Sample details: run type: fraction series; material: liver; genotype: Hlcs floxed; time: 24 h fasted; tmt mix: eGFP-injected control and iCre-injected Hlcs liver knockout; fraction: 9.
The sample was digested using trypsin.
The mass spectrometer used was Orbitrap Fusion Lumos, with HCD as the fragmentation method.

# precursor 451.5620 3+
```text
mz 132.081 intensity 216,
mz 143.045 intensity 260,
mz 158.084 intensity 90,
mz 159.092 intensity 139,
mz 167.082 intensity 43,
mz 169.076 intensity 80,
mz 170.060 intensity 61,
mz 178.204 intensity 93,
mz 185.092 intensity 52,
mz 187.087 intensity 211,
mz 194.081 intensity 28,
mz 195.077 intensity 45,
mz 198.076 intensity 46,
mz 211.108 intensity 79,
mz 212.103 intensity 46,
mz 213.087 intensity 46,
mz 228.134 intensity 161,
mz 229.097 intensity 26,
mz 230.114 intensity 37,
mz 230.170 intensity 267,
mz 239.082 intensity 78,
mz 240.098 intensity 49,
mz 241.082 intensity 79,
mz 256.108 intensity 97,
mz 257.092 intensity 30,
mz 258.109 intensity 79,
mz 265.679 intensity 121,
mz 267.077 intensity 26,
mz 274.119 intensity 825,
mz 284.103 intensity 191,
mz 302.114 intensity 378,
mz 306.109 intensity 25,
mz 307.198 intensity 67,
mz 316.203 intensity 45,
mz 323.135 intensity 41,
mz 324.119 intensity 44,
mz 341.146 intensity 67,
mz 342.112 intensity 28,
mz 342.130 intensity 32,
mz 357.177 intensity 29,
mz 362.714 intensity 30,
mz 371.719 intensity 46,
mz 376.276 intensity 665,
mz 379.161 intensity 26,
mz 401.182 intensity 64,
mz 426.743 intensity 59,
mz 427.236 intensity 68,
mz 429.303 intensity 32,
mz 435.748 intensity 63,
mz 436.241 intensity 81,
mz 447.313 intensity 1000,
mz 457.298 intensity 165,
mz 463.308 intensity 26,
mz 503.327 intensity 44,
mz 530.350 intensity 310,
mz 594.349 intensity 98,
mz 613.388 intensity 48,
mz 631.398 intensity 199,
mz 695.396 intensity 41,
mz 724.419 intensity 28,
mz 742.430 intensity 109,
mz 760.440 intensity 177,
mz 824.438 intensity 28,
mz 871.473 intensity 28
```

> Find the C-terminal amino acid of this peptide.
Lysine, written K.

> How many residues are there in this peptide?
9 residues.

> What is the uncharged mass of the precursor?
1351.664 Da. Working: subtract the proton mass 1.00728 from the m/z, then multiply by 3.

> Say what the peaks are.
{"y1": 376.28, "y2": 447.31, "y3": 594.35, "y4": 695.40, "y5": 824.44, "b2": 302.11, "b3": 401.18, "y2-H2O": 429.30, "y3-CH4SO": 530.35, "y4-CH4SO": 631.40, "y5-CH4SO": 760.44, "b2-H2O": 284.10, "a2": 274.12, "int(VQ)": 228.13, "int(QE-CO)": 230.11, "int(QE-H2O)": 240.10, "int(QE)": 258.11, "int(VQE)": 357.18, "immonium W": 159.09, "whole tag": 230.17}

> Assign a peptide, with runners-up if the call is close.
DWVQETM(ox)AK(tmt) [99%]

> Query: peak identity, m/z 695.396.
The m/z 695.396 peak is y4, meaning the last 4 residues (TMAK), charge 1+.

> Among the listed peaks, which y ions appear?
y1, y2, y3, y4 and y5.

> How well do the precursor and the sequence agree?
The theoretical m/z is 451.5621, which gives an error of -0.2 ppm.